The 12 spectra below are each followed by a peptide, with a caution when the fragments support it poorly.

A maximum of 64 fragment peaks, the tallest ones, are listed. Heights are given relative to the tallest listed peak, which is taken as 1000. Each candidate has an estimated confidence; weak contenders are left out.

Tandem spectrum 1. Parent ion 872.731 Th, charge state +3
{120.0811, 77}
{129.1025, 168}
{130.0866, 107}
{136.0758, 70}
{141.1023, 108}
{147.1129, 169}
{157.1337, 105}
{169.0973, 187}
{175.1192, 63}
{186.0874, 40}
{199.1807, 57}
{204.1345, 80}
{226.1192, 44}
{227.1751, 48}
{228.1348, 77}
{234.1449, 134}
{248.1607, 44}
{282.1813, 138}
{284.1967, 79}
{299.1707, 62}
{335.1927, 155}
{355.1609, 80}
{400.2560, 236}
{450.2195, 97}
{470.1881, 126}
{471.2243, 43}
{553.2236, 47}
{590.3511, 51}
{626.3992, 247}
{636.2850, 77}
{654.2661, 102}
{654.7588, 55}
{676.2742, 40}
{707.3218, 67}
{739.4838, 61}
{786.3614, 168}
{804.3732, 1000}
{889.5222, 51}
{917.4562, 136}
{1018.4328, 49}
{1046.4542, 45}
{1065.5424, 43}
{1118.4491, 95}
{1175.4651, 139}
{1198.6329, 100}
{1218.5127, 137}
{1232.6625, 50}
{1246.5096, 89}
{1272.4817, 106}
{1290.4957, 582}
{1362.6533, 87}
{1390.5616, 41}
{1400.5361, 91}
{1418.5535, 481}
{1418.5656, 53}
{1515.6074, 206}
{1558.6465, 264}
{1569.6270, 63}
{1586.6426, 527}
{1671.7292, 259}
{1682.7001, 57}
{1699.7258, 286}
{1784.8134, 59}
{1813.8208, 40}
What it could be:
1. GDINALFNYEDQPAIIPAGEDTSK with a calcium ion in place of two protons (+37.947 Da) (unlocalised) (0.90)
Identified fragments: y1 +K = 147.1129; y2 +S = 234.1449; y3 +T = 335.1927; y4 +D = 450.2195; y6 +GE = 636.2850; y7 +A = 707.3218; y8 +P = 804.3732; y9 +I = 917.4562; y12 +PAI = 1198.6329; b5 = 471.2243; b10 = 1175.4651; b11 +D = 1290.4957; b12 +Q = 1418.5535; b13 +P = 1515.6074; b14 +A = 1586.6426; b15 +I = 1699.7258; y1-H2O = 129.1025; y1-NH3 = 130.0866; y8-H2O = 786.3614; b11-H2O = 1272.4817; b12-H2O = 1400.5361; b14-NH3 = 1569.6270; b15-NH3 = 1682.7001; a12 = 1390.5616; a14 = 1558.6465; a15 = 1671.7292; int(PA-CO) = 141.1023; int(PA) = 169.0973; int(NA) = 186.0874; int(II-CO) = 199.1807; int(QP) = 226.1192; int(II) = 227.1751; int(IN) = 228.1348; int(PAI) = 282.1813; int(INA) = 299.1707; int(PAGE) = 355.1609; int(PAGED) = 470.1881; immonium F = 120.0811; immonium Y = 136.0758

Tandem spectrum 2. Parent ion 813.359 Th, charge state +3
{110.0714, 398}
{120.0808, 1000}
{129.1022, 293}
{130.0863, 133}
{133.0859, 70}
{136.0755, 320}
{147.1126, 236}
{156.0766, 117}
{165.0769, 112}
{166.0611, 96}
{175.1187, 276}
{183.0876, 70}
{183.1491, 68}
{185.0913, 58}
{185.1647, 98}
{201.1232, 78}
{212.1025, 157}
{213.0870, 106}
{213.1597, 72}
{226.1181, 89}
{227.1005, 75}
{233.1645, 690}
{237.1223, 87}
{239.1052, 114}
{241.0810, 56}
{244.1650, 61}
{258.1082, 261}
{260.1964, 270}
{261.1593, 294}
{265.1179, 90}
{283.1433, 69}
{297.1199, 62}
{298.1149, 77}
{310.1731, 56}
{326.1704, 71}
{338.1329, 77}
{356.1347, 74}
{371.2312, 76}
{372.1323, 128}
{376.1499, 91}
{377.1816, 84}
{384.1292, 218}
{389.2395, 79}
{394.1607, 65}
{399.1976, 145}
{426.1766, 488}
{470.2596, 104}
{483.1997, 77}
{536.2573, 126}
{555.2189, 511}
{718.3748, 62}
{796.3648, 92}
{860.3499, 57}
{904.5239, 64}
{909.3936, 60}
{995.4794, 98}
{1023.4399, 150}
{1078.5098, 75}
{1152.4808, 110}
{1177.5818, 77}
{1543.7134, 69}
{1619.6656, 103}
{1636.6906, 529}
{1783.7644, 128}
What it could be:
1. FLETYFPNC[+57.0215]LENGGC[+57.0215]VHHDK picked at isotope +1 (0.90)
Identified fragments: y1 +K = 147.1126; y3 +HD = 399.1976; y4 +H = 536.2573; y8 = 909.3936; y9 +N = 1023.4399; y10 +E = 1152.4808; y14 = 1636.6906; y15 +F = 1783.7644; b2 +FL = 261.1593; y1-H2O = 129.1022; y1-NH3 = 130.0863; y14-NH3 = 1619.6656; a2 = 233.1645; int(PN) = 212.1025; int(TY-CO) = 237.1223; int(TY) = 265.1179; int(PNC[+57.0215]) = 372.1323; int(ETY-H2O) = 376.1499; int(ETY) = 394.1607; immonium H = 110.0714; immonium F = 120.0808; immonium Y = 136.0755

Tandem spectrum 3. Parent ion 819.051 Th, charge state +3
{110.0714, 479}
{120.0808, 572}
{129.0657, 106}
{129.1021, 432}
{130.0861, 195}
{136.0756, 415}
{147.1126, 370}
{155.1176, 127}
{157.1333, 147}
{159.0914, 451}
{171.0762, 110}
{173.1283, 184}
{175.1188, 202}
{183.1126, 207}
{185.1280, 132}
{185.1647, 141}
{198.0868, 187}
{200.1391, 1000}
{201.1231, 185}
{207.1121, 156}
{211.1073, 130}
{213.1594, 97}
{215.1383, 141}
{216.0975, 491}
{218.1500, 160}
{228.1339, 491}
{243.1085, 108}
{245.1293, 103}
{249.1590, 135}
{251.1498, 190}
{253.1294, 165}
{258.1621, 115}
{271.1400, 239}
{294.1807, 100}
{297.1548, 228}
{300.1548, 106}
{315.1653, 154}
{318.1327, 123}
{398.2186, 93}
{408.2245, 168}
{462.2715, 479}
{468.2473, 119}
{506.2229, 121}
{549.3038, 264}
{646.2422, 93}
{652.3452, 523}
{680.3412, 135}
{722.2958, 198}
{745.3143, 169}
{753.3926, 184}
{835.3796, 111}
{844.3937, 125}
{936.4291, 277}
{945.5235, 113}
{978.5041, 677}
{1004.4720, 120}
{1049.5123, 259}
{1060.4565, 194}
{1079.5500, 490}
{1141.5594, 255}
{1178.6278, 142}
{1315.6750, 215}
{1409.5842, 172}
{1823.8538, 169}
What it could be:
1. AGSMWVN[+0.9840]TYEHVTPQTPFGGFK (0.95)
Identified fragments: y1 +K = 147.1126; y2 +F = 294.1807; y4 +GG = 408.2245; y6 +PF = 652.3452; y7 +T = 753.3926; y9 +PQ = 978.5041; y10 +T = 1079.5500; y11 +V = 1178.6278; y12 +H = 1315.6750; y16 = 1823.8538; b2 +AG = 129.0657; b3 +S = 216.0975; y1-H2O = 129.1021; y1-NH3 = 130.0861; b3-H2O = 198.0868; immonium H = 110.0714; immonium F = 120.0808; immonium Y = 136.0756; immonium W = 159.0914

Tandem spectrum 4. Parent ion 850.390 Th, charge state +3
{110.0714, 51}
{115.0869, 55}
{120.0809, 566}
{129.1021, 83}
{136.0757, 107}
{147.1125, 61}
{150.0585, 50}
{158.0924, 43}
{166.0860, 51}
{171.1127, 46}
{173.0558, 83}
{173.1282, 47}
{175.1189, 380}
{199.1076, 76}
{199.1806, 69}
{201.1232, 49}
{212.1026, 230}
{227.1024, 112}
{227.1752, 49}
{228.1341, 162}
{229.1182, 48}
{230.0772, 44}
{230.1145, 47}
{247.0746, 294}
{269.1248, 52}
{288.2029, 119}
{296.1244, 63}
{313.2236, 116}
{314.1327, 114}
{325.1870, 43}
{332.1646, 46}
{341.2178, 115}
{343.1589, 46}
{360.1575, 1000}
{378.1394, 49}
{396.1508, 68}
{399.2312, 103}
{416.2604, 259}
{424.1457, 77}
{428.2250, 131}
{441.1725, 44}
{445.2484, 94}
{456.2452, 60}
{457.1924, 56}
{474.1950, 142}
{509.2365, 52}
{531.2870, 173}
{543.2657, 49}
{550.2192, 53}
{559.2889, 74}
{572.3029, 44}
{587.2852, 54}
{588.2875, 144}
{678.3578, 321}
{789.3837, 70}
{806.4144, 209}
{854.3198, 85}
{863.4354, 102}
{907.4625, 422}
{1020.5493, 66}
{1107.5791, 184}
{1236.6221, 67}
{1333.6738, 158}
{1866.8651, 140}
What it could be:
1. DGGPNIEFFQSPESLTQFDQIR, carrying an aluminium ion in place of three protons (+23.958 Da) at an undetermined site (0.90)
Identified fragments: y1 +R = 175.1189; y2 +I = 288.2029; y3 +Q = 416.2604; y4 +D = 531.2870; y5 +F = 678.3578; y6 +Q = 806.4144; y7 +T = 907.4625; y8 +L = 1020.5493; y9 +S = 1107.5791; y10 +E = 1236.6221; y11 +P = 1333.6738; b2 +DG = 173.0558; b3 +G = 230.0772; b5 +PN = 441.1725; b8 +IE[+23.9581]F = 854.3198; y1-NH3 = 158.0924; y3-NH3 = 399.2312; y6-NH3 = 789.3837; b5-NH3 = 424.1457; int(SL-CO) = 173.1282; int(PE-CO) = 199.1076; int(SL) = 201.1232; int(PN) = 212.1026; int(PE) = 227.1024; int(NI) = 228.1341; int(TQ) = 230.1145; int(GPN) = 269.1248; int(SPE-H2O) = 296.1244; int(SPE) = 314.1327; int(PNI) = 325.1870; immonium F = 120.0809

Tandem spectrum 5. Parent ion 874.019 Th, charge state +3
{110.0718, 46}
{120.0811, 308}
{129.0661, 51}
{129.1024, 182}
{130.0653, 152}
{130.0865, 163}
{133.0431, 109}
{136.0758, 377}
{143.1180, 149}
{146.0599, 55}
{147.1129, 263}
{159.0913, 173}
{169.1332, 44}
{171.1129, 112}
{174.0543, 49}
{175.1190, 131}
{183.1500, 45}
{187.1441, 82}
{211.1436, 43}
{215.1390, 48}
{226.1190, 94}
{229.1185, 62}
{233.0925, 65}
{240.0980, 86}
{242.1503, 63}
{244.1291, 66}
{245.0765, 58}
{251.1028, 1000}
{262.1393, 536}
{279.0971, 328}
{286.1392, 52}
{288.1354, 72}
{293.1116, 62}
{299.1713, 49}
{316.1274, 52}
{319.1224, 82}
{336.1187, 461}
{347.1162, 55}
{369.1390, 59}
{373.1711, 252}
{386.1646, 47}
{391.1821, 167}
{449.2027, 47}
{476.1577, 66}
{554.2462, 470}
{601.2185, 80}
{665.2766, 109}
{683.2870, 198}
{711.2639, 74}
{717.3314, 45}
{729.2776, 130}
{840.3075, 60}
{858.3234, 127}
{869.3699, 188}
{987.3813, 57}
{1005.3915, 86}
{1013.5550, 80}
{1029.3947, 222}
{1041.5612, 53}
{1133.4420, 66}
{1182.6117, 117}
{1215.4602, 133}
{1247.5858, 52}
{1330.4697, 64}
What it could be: unassigned

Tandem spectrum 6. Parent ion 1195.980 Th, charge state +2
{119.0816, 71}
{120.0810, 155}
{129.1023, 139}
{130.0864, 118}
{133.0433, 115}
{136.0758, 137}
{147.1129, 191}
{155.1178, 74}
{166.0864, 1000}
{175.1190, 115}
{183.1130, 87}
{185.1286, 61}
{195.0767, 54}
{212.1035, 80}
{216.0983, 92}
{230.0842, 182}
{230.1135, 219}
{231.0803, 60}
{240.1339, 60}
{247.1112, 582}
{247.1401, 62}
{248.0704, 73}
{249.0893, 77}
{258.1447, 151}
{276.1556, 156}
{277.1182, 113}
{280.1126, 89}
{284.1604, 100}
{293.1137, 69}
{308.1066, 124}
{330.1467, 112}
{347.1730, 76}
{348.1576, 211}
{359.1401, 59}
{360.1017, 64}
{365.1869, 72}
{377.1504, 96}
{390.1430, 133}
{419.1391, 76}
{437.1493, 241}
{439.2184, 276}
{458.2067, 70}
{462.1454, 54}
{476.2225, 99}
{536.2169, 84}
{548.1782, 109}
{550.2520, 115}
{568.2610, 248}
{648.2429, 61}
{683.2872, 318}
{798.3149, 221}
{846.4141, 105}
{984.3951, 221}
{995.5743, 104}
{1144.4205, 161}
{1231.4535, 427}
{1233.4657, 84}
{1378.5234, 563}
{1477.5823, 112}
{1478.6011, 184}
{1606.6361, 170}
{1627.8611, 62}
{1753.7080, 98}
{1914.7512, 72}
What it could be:
1. VM[+15.9949]TQC[+57.0215]FEVFSC[+57.0215]WDDEYEK picked at isotope +2 (0.99)
Identified fragments: y1 +K = 147.1129; y2 +E = 276.1556; y3 +Y = 439.2184; y4 +E = 568.2610; y5 +D = 683.2872; y6 +D = 798.3149; y7 +W = 984.3951; y8 +C[+57.0215] = 1144.4205; y9 +S = 1231.4535; y10 +F = 1378.5234; y11 +V = 1477.5823; y12 +E = 1606.6361; y13 +F = 1753.7080; b2 +VM[+15.9949] = 247.1112; b3 +T = 348.1576; y1-H2O = 129.1023; y1-NH3 = 130.0864; y2-H2O = 258.1447; y4-H2O = 550.2520; b2-CH4SO = 183.1130; b3-CH4SO = 284.1604; b3-H2O = 330.1467; b4-H2O = 458.2067; int(TQ-H2O) = 212.1035; int(TQ) = 230.1135; int(M[+15.9949]T-H2O) = 231.0803; int(SC[+57.0215]) = 248.0704; int(M[+15.9949]T) = 249.0893; int(FE) = 277.1182; int(C[+57.0215]F-CO) = 280.1126; int(EY) = 293.1137; int(C[+57.0215]F) = 308.1066; int(M[+15.9949]TQ-H2O) = 359.1401; int(DDE) = 360.1017; int(M[+15.9949]TQ) = 377.1504; int(TQC[+57.0215]) = 390.1430; int(C[+57.0215]FE-H2O) = 419.1391; int(C[+57.0215]FE) = 437.1493; int(C[+57.0215]WD) = 462.1454; int(C[+57.0215]FEV) = 536.2169; immonium F = 120.0810; immonium C(cam) = 133.0433; immonium Y = 136.0758

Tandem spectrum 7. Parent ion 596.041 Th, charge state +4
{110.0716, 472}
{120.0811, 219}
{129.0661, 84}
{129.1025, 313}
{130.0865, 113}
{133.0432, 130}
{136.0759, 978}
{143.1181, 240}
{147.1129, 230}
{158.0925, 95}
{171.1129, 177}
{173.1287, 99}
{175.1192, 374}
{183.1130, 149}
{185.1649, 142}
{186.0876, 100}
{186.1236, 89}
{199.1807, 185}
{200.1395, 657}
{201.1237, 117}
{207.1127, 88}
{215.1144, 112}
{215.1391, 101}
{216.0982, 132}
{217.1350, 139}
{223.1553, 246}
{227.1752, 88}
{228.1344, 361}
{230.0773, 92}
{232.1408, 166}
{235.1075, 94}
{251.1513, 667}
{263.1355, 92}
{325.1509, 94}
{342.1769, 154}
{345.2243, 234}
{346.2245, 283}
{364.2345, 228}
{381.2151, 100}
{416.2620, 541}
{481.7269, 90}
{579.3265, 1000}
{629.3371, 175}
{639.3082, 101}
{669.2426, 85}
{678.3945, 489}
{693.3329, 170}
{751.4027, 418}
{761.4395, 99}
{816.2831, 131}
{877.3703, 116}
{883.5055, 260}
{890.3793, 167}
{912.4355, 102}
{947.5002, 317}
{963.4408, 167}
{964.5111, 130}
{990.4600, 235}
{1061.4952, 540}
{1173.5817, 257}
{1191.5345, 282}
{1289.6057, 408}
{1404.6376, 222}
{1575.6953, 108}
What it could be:
1. VAC[+57.0215]GQHHSLALDNN[+0.9840]GQVYAIGR (0.60)
2. VAC[+57.0215]GQHHSLALDN[+0.9840]NGQVYAIGR (0.35)
Same sequence; the site is what is uncertain.
Identified fragments (top candidate): y1 +R = 175.1192; y2 +G = 232.1408; y3 +I = 345.2243; y4 +A = 416.2620; y5 +Y = 579.3265; y6 +V = 678.3945; b2 +VA = 171.1129; b8 = 877.3703; b9 +L = 990.4600; b10 +A = 1061.4952; b12 +LD = 1289.6057; b15 +NN[+0.9840]G = 1575.6953; y1-NH3 = 158.0925; y2-NH3 = 215.1144; a2 = 143.1181; int(SL-CO) = 173.1287; int(SL-H2O) = 183.1130; int(GQ) = 186.0876; int(QV-CO) = 200.1395; int(SL) = 201.1237; int(YA-CO) = 207.1127; int(QV) = 228.1344; int(DN) = 230.0773; int(YA) = 235.1075; immonium H = 110.0716; immonium C(cam) = 133.0432; immonium Y = 136.0759

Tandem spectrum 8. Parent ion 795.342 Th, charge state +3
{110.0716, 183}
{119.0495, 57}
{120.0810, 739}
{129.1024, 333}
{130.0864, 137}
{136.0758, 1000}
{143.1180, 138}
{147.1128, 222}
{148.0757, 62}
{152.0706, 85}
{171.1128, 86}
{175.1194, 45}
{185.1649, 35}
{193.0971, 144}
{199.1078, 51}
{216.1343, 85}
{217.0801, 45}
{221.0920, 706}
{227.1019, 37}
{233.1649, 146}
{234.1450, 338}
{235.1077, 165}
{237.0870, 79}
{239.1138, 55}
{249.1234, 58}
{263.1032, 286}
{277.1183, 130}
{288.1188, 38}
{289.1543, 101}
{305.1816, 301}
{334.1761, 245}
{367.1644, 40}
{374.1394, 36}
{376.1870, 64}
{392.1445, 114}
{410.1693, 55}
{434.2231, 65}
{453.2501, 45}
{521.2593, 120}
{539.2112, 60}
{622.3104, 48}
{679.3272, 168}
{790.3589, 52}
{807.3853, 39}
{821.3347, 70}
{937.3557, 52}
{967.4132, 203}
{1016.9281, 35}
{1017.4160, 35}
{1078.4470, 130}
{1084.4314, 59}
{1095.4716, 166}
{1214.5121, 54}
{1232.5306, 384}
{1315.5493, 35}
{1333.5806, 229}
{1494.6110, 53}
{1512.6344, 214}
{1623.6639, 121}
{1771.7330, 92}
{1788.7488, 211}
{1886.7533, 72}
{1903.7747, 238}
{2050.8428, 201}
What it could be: unknown

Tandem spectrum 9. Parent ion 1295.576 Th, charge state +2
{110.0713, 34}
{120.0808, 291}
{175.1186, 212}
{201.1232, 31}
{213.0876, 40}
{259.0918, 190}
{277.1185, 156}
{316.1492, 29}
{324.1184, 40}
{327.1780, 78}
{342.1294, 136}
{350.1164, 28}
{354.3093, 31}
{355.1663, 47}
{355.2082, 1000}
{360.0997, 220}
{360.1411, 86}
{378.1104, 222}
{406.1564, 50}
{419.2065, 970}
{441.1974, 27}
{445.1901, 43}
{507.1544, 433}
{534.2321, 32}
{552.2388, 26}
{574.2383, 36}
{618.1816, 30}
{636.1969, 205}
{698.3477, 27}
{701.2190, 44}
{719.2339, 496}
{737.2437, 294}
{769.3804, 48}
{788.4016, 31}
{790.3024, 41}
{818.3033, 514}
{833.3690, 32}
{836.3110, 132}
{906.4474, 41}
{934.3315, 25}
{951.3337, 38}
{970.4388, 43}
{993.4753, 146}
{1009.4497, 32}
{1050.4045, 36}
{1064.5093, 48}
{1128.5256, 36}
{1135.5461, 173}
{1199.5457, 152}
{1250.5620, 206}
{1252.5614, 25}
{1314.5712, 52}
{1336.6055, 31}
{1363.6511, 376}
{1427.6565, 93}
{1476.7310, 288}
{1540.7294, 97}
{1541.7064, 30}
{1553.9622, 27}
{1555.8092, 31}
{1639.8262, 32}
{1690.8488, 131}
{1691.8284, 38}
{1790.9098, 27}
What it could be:
1. C[+39.9949]SFEETVDVLLDAASHAEVDPM[+15.9949]R (0.70)
2. another sequence or form (0.30)
Identified fragments: y1 +R = 175.1186; y3 +PM[+15.9949] = 419.2065; y4 +D = 534.2321; y8 = 970.4388; y11 +AAS = 1199.5457; y12 +D = 1314.5712; y13 +L = 1427.6565; y14 +L = 1540.7294; b3 +C[+39.9949]SF = 378.1104; b4 +E = 507.1544; b5 +E = 636.1969; b6 +T = 737.2437; b7 +V = 836.3110; b8 +D = 951.3337; b9 +V = 1050.4045; y3-CH4SO = 355.2082; y6-CH4SO = 698.3477; y7-CH4SO = 769.3804; y9-CH4SO = 993.4753; y10-CH4SO = 1064.5093; y11-CH4SO = 1135.5461; y13-CH4SO = 1363.6511; y14-CH4SO = 1476.7310; b3-H2O = 360.0997; b5-H2O = 618.1816; b6-H2O = 719.2339; b7-H2O = 818.3033; a3 = 350.1164; int(TV) = 201.1232; int(DP) = 213.0876; int(EE) = 259.0918; int(FE) = 277.1185; int(TVD) = 316.1492; int(EET-H2O) = 342.1294; int(EET) = 360.1411; int(EVDP) = 441.1974; int(ETVD) = 445.1901; immonium H = 110.0713; immonium F = 120.0808

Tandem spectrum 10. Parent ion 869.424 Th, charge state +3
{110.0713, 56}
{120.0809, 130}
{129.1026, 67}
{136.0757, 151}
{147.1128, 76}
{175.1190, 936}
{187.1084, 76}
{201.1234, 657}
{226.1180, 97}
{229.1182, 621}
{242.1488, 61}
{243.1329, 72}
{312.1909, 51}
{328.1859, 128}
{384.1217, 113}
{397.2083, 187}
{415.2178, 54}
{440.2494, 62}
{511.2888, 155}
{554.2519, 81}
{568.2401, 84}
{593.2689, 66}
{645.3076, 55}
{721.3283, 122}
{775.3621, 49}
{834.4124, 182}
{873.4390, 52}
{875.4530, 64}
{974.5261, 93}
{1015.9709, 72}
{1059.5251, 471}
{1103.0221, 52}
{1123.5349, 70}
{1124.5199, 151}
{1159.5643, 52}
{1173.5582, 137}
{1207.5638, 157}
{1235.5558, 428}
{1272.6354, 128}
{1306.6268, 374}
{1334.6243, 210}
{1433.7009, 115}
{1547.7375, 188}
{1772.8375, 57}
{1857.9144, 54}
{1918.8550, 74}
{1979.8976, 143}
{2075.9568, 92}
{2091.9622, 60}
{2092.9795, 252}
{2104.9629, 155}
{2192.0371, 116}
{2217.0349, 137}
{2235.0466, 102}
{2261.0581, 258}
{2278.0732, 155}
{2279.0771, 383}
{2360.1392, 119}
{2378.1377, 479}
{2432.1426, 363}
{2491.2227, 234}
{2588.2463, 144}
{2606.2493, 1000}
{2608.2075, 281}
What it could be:
1. DLVSVLQEANQVVNPQLQTMADR + a calcium ion in place of two protons (+37.947 Da) (site open) (0.90)
Identified fragments: y1 +R = 175.1190; y5 = 593.2689; y6 +Q = 721.3283; y7 +L = 834.4124; y9 +PQ = 1059.5251; y10 +N = 1173.5582; y11 +V = 1272.6354; y17 = 1979.8976; y18 +L = 2092.9795; y19 +V = 2192.0371; y20 +S = 2279.0771; y21 +V = 2378.1377; y22 +L = 2491.2227; b2 +DL = 229.1182; b3 +V = 328.1859; b4 +S = 415.2178; b11 = 1235.5558; b12 +V = 1334.6243; b13 +V = 1433.7009; b14 +N = 1547.7375; b16 +PQ = 1772.8375; b22 = 2432.1426; y18-NH3 = 2075.9568; y20-H2O = 2261.0581; y21-H2O = 2360.1392; b4-H2O = 397.2083; a2 = 201.1234; a11 = 1207.5638; a12 = 1306.6268; precursor = 2606.2493; int(VS) = 187.1084; int(PQ) = 226.1180; int(LQ) = 242.1488

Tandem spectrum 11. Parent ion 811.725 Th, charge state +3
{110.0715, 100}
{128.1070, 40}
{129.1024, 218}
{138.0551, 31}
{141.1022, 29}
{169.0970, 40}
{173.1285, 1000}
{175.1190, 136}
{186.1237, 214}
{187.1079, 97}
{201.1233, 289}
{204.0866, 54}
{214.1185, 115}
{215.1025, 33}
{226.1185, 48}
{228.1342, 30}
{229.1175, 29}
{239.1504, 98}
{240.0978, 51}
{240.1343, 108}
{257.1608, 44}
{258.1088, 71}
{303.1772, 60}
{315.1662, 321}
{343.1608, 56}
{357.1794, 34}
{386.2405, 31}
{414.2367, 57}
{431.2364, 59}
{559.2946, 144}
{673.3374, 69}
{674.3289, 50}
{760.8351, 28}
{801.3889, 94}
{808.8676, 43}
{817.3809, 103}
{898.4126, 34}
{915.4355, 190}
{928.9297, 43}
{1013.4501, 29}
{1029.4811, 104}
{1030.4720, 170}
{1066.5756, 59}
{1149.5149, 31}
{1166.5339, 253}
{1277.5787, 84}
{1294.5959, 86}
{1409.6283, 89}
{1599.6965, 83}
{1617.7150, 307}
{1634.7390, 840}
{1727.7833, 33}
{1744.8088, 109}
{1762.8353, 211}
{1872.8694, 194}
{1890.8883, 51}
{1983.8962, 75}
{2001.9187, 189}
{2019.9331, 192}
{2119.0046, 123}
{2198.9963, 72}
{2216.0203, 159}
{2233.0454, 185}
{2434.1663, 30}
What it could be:
1. SINVEQKPQN[+0.9840]QHNNQNQQQR (0.95)
Identified fragments: y1 +R = 175.1190; y2 +Q = 303.1772; y3 +Q = 431.2364; y4 +Q = 559.2946; y5 +N = 673.3374; y6 +Q = 801.3889; y7 +N = 915.4355; y8 +N = 1029.4811; y9 +H = 1166.5339; y10 +Q = 1294.5959; y11 +N[+0.9840] = 1409.6283; y13 +PQ = 1634.7390; y14 +K = 1762.8353; y15 +Q = 1890.8883; y16 +E = 2019.9331; y17 +V = 2119.0046; y18 +N = 2233.0454; b2 +SI = 201.1233; b3 +N = 315.1662; b4 +V = 414.2367; y7-NH3 = 898.4126; y9-NH3 = 1149.5149; y10-NH3 = 1277.5787; y12-NH3^2 = 760.8351; y13-NH3 = 1617.7150; y16-H2O = 2001.9187; y18-NH3 = 2216.0203; b16-H2O^2 = 928.9297; a2 = 173.1285; a4 = 386.2405; int(NV-CO) = 186.1237; int(NV) = 214.1185; int(PQ) = 226.1185; int(IN) = 228.1342; int(VE) = 229.1175; int(EQ-H2O) = 240.0978; int(QK) = 257.1608; int(EQ) = 258.1088; int(NVE) = 343.1608; int(VEQ) = 357.1794; immonium H = 110.0715

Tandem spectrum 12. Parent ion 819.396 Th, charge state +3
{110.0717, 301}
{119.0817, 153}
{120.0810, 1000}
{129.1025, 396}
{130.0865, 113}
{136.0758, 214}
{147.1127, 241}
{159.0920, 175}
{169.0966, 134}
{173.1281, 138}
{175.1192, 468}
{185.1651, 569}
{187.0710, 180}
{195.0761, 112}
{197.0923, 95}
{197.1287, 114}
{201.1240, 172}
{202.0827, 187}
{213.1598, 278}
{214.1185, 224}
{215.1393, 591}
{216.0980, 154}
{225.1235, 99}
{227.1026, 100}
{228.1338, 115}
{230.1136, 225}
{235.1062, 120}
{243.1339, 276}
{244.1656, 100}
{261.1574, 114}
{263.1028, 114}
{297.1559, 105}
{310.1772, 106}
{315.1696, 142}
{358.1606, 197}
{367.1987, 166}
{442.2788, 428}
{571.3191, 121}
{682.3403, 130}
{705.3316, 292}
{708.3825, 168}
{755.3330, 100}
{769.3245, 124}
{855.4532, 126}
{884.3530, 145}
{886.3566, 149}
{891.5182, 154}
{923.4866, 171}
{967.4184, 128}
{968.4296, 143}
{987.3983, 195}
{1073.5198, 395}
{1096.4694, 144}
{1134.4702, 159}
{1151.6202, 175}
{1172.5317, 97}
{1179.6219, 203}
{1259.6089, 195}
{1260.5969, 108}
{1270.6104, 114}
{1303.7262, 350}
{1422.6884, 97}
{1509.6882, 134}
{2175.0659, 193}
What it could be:
1. VITQSGSC[+57.0215]LSYWSMFHEPVAR picked at isotope +1 (0.90)
Identified fragments: y1 +R = 175.1192; y4 +PVA = 442.2788; y5 +E = 571.3191; y6 +H = 708.3825; y7 +F = 855.4532; y9 +SM = 1073.5198; y10 +W = 1259.6089; y11 +Y = 1422.6884; y12 +S = 1509.6882; b2 +VI = 213.1598; a2 = 185.1651; immonium H = 110.0717; immonium F = 120.0810; immonium Y = 136.0758; immonium W = 159.0920

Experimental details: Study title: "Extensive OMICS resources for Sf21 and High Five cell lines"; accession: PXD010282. Species listed for the study: Spodoptera frugiperda and Trichoplusia ni. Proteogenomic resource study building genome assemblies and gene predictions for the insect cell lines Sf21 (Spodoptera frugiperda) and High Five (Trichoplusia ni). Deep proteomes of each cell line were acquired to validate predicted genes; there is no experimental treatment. Proteins were digested with trypsin. Fragments with a clear isotope pattern were recalculated as singly charged ions.